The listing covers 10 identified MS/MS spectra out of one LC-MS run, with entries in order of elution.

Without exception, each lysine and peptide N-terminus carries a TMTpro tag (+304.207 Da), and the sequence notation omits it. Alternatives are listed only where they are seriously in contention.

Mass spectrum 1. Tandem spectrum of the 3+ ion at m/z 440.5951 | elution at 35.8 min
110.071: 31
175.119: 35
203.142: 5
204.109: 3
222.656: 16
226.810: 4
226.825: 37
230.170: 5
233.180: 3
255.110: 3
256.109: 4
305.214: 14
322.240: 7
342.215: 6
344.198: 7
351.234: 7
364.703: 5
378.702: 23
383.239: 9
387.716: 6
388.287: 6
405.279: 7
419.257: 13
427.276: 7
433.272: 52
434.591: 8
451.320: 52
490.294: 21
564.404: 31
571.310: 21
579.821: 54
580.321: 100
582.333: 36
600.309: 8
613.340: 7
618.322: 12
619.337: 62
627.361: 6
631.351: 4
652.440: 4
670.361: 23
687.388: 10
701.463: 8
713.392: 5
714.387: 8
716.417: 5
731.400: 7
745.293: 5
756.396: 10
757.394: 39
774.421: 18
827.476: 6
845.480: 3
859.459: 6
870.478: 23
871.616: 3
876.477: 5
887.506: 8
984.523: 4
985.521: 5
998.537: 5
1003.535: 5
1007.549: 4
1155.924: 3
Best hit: QLSGGELRR
Chance of being right: 98%
Mods: only the fixed ones | Theoretical neutral mass: 1318.7642 Da | Error: -0.5 ppm | Cleavages seen: 5 of 8 | Order not fixed by the main ion series: G4-E6, L7-R8
What each peak is:
433.272,b1
757.394,y7-NH3
175.119,y1
870.478,y8-NH3
670.361,y6-NH3
774.421,y7
222.656,y3++
305.214,whole tag
687.388,y6
887.506,y8
434.591,precursor-H2O+++
613.340,y5-NH3
344.198,y6++
405.279,a1
427.276,y3-NH3
387.716,y7++
876.477,b6

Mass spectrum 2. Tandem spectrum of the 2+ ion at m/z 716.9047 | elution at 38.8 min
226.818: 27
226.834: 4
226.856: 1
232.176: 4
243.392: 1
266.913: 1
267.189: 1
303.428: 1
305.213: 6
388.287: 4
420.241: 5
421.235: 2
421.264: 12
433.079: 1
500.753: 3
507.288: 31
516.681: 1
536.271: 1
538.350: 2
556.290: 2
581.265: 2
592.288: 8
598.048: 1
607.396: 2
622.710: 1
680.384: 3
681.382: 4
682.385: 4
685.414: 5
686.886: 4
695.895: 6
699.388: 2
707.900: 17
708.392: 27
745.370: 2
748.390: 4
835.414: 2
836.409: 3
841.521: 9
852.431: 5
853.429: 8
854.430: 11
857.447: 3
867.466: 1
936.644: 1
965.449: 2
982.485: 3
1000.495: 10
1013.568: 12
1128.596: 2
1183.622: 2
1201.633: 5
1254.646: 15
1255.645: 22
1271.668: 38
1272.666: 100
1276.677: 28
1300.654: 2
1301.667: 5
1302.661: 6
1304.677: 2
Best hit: DGDRFSK
Chance of being right: 95%
Mods: only the fixed ones | Theoretical neutral mass: 1431.7967 Da | Error: -1.3 ppm | Cleavages seen: 5 of 6 | Order not fixed by the main ion series: G2-D3
What each peak is:
507.288,y6++
708.392,precursor-NH3++
707.900,precursor-H2O++
421.264,y4++
1013.568,y6
841.521,y4
592.288,b3
305.213,whole tag
420.241,b1
685.414,y3
748.390,b4
982.485,b6
538.350,y2

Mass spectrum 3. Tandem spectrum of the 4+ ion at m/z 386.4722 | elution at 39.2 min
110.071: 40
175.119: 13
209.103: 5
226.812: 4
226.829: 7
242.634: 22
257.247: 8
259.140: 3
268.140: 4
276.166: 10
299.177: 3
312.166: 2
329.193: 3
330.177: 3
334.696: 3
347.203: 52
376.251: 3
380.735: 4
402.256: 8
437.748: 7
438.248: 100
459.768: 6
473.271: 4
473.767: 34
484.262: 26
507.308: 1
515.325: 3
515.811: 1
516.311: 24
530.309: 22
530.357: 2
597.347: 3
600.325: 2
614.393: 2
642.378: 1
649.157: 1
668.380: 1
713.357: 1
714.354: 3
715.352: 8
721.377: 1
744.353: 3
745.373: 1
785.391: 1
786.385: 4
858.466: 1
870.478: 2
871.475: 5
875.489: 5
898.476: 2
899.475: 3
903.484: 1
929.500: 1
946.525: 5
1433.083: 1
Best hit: ARVEDALHATR
Chance of being right: 99%
Mods: only the fixed ones | Theoretical neutral mass: 1541.8599 Da | Error: -0.1 ppm | Cleavages seen: 8 of 10 | Order not fixed by the main ion series: R2-E4
What each peak is:
438.248,b5++
347.203,y3
110.071,imm. H
473.767,b6++
484.262,y4
242.634,y4++
530.309,b7++
175.119,y1
276.166,y2
209.103,int HA
946.525,b6
875.489,b5
380.735,b4++
299.177,y5++
597.347,y5
259.140,y2-NH3
515.325,b2-NH3
334.696,y6++
376.251,b1
329.193,y3-H2O
330.177,y3-NH3
614.393,b3-NH3
668.380,y6
858.466,b5-NH3
929.500,b6-NH3

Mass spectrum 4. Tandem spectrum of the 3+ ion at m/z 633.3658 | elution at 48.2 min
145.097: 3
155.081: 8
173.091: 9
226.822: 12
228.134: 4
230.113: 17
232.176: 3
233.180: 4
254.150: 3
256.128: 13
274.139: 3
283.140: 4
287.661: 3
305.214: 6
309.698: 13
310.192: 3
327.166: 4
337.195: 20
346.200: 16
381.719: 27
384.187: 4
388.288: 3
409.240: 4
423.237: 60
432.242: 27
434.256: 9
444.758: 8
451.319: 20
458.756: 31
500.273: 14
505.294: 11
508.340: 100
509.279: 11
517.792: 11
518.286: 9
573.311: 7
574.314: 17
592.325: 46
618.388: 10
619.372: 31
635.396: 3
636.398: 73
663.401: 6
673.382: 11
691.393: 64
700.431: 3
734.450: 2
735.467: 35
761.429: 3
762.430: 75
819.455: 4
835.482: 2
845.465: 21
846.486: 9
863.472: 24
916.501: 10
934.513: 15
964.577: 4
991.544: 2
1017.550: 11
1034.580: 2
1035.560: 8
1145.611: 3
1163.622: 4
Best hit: EASVATATQVQGK
Chance of being right: 99%
Mods: only the fixed ones | Theoretical neutral mass: 1897.0766 Da | Error: -0.5 ppm | Cleavages seen: 12 of 12 | Order not fixed by the main ion series: none
What each peak is:
508.340,y2
762.430,b5
636.398,y3
691.393,b4
592.325,b3
735.467,y4
619.372,y3-NH3
863.472,b6
845.465,b6-H2O
451.319,y1
230.113,int TQ
574.314,b3-H2O
934.513,b7
256.128,int TAT-H2O
1017.550,b8-H2O
673.382,b4-H2O
505.294,b2
618.388,y3-H2O
916.501,b7-H2O
434.256,b1
173.091,int AT
1035.560,b8
155.081,int AT-H2O
663.401,a4
305.214,whole tag
228.134,int QV
1163.622,b9
964.577,y6
310.192,y3-NH3++
145.097,int AT-CO
274.139,int TAT
1145.611,b9-H2O
835.482,a6

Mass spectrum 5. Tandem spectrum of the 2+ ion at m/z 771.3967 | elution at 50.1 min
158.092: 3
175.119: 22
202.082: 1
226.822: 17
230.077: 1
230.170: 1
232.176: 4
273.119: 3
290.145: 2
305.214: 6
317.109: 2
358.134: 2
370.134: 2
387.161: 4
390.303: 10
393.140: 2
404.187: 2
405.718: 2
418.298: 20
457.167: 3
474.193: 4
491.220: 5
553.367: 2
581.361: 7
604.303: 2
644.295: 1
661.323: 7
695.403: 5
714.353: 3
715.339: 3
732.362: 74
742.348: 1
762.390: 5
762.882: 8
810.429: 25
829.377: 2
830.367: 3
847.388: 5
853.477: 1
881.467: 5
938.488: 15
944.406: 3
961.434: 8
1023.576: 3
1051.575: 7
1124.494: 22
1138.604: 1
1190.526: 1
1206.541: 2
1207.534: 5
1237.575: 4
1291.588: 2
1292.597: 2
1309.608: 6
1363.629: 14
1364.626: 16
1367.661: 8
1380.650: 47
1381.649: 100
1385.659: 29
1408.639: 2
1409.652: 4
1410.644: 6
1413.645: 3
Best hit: LYNDAGISNDR
Chance of being right: 99%
Mods: only the fixed ones | Theoretical neutral mass: 1540.7806 Da | Error: -1.2 ppm | Cleavages seen: 10 of 10 | Order not fixed by the main ion series: none
What each peak is:
732.362,y7
810.429,b4
1124.494,y10
175.119,y1
418.298,b1
938.488,b6
390.303,a1
762.882,precursor-NH3++
961.434,y9
1367.661,b10
581.361,b2
661.323,y6
1051.575,b7
305.214,whole tag
881.467,b5
762.390,precursor-H2O++
695.403,b3
491.220,y4
847.388,y8
387.161,y3-NH3
474.193,y4-NH3
273.119,y2-NH3
714.353,y7-H2O
1023.576,a7
158.092,y1-NH3
944.406,y9-NH3
830.367,y8-NH3
715.339,y7-NH3
290.145,y2
404.187,y3
604.303,y5
553.367,a2
393.140,int YND
829.377,y8-H2O
317.109,int SND
358.134,int NDAG
853.477,a5
230.077,int ND
202.082,int SN
644.295,y6-NH3
1138.604,b8

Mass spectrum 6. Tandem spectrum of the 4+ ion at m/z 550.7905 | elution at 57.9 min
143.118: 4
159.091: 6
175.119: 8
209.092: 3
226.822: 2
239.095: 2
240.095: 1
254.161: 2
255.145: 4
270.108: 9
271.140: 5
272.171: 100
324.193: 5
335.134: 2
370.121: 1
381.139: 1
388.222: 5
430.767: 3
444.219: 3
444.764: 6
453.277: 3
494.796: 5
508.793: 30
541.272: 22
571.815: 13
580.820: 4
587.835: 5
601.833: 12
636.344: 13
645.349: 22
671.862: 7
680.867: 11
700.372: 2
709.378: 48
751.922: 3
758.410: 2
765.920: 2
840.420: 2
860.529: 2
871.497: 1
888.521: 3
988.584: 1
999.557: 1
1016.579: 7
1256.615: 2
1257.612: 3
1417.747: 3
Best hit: RADQIQWSAGIEPGDPR
Chance of being right: 95%
Mods: only the fixed ones | Theoretical neutral mass: 2199.1357 Da | Error: -1.3 ppm | Cleavages seen: 13 of 16 | Order not fixed by the main ion series: R1-D3, G14-D15
What each peak is:
272.171,y2
709.378,b10++
508.793,b6++
541.272,y5
645.349,b8++
636.344,b8-H2O++
601.833,b7++
680.867,b9++
270.108,int PGD
175.119,y1
671.862,b9-H2O++
1016.579,b6
159.091,imm. W
444.764,b5++
271.140,y5++
324.193,b3++
388.222,b4++
255.145,y2-NH3
1417.747,b10
888.521,b5
444.219,y4
765.920,b11++
700.372,b10-H2O++
254.161,y2-H2O
840.420,y8
758.410,b4-NH3
860.529,a5
988.584,a6
871.497,b5-NH3
999.557,b6-NH3

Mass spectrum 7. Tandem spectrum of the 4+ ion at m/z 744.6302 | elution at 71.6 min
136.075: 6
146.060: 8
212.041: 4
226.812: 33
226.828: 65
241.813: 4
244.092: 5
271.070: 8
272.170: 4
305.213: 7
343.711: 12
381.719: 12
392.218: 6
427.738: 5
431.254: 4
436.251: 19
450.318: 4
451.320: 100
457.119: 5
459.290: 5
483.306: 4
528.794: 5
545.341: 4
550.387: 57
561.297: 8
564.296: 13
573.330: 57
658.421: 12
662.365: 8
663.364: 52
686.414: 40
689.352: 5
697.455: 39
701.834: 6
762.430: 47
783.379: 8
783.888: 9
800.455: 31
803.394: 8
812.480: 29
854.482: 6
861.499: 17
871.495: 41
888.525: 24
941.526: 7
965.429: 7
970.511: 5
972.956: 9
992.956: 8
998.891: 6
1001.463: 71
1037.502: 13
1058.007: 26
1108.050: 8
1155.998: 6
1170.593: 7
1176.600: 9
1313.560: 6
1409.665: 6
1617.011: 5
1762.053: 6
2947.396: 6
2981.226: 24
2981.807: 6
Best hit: DGSVVVLGYTDRIGSDAYNQGLSER
Chance of being right: 99%
Mods: only the fixed ones | Theoretical neutral mass: 2974.4957 Da | Error: -1.3 ppm | Cleavages seen: 12 of 24 | Order not fixed by the main ion series: D1-S3, Y9-D11, I13-D16, A17-Y18, G21-R25
What each peak is:
1001.463,y18++
663.364,b4
762.430,b5
1058.007,y19++
861.499,b6
564.296,b3
1037.502,y9
972.956,y17++
803.394,y7
561.297,y5
783.379,y14++
992.956,y18-NH3++
305.213,whole tag
1409.665,y13
136.075,imm. Y
689.352,y6

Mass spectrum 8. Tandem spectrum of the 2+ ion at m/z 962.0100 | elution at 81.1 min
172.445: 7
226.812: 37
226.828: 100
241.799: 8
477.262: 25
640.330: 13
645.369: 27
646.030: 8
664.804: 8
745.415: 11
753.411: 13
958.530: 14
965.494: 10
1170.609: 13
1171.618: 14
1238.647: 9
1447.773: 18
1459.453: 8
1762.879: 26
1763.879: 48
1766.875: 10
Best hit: GDYLPDVVDATAGLGR
Chance of being right: 90%
Mods: only the fixed ones | Theoretical neutral mass: 1922.0070 Da | Error: -0.8 ppm | Cleavages seen: 5 of 15 | Order not fixed by the main ion series: G1-D2, P5-D6, V7-D9, A10-R16
What each peak is:
645.369,y7
477.262,b2
1171.618,y12 isotope
958.530,y10
1170.609,y12
753.411,b4
640.330,b3
965.494,b6

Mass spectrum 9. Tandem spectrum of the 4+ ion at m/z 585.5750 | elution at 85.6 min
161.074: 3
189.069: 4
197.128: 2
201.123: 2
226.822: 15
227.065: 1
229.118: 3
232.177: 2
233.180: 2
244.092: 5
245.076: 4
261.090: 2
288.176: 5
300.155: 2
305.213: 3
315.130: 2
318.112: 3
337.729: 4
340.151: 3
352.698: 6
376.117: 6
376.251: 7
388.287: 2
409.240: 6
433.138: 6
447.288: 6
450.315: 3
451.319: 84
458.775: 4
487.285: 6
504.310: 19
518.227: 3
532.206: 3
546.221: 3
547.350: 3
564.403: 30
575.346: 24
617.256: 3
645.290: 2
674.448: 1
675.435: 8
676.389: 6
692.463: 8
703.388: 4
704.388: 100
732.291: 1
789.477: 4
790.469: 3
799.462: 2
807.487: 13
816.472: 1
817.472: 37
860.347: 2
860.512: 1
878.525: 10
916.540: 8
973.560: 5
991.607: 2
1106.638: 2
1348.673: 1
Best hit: AAGAELVGMEDLADQIK
Chance of being right: 99%
Mods: only the fixed ones | Theoretical neutral mass: 2338.2699 Da | Error: +0.4 ppm | Cleavages seen: 15 of 16 | Order not fixed by the main ion series: M9-E10
What each peak is:
704.388,b5
451.319,y1
817.472,b6
564.403,y2
575.346,b4
504.310,b3
807.487,y4
878.525,y5
675.435,y3-NH3
692.463,y3
916.540,b7
376.251,b1
433.138,int GMED
676.389,a5
447.288,b2
376.117,int MED
973.560,b8
244.092,int DQ
245.076,int ED
189.069,int GM
789.477,y4-H2O
547.350,a4
229.118,int DL
318.112,int GME
305.213,whole tag
161.074,int GM-CO
790.469,y4-NH3
315.130,int ADQ
300.155,int DLA
201.123,int DL-CO
1106.638,y7
261.090,int ME
799.462,b6-H2O
991.607,y6
227.065,int ED-H2O
1348.673,b11
674.448,y3-H2O
860.512,y5-H2O

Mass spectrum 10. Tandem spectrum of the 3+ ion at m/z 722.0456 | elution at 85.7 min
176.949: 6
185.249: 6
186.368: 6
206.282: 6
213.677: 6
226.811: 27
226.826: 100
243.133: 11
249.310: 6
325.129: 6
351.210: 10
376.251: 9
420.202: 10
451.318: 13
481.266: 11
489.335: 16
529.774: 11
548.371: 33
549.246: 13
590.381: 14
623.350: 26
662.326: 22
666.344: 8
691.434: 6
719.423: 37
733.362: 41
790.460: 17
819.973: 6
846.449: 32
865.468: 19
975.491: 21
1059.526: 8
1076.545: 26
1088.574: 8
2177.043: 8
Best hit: ALTEANGDIELAIENMR
Chance of being right: 99%
Mods: only the fixed ones | Theoretical neutral mass: 2163.1166 Da | Error: -0.8 ppm | Cleavages seen: 12 of 16 | Order not fixed by the main ion series: N6-D8, N15-R17
What each peak is:
733.362,y6
719.423,b4
846.449,y7
1076.545,b8
662.326,y5
975.491,y8
790.460,b5
489.335,b2
590.381,b3
549.246,y4
243.133,int IE
420.202,y3
376.251,b1
1059.526,b8-NH3
1088.574,y9
691.434,a4

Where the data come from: The proteins had been digested by trypsin. For these measurements the instrument was Orbitrap Fusion Lumos.